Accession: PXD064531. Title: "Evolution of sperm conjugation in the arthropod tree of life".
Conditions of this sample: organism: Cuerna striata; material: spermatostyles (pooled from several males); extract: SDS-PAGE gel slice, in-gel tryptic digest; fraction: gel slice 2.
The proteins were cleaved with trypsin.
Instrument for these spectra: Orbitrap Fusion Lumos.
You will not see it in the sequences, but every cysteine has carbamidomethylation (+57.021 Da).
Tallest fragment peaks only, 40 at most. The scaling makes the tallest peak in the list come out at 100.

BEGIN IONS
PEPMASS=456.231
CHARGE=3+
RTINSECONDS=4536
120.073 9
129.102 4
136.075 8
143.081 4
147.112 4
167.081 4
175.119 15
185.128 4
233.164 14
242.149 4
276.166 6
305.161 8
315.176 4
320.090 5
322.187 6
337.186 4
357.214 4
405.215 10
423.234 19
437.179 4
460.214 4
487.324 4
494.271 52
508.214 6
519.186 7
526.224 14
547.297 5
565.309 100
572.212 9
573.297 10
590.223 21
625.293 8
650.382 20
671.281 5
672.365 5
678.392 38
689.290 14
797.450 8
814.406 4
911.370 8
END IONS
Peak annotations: none
Peptide candidates: no peptide assigned